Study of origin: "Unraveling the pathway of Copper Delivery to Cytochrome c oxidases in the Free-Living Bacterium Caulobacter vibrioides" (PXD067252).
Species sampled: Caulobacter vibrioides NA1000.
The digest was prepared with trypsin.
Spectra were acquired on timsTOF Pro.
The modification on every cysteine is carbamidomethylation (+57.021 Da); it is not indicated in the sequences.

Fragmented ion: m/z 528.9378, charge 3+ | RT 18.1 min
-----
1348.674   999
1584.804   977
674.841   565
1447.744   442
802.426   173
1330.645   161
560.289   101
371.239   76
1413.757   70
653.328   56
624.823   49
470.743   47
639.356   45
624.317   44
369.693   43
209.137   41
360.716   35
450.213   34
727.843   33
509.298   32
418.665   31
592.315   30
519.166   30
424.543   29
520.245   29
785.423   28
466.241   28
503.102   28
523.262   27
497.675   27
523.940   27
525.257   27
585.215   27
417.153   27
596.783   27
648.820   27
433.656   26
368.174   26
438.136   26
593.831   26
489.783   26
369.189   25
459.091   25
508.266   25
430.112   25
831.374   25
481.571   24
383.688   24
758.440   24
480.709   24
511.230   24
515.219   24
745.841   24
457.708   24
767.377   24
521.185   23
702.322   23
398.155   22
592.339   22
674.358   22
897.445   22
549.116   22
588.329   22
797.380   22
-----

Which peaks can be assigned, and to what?
371.239	y3
560.289	y8++
624.317	y9++
1348.674	y10
674.841	y10++
1447.744	y11
466.241	b4
383.688	b6++
639.356	y5-NH3
802.426	y6-NH3
209.137	a2
523.262	precursor-NH3+++
1584.804	precursor
624.823	y9++ M+1

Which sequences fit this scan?
HVTQYHYERPVR (99%)

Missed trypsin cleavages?
None present.

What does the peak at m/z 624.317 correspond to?
At m/z 624.317 the ion is y9++, which denotes the last 9 residues (QYHYERPVR), charge 2+.

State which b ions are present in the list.
b4 and b6.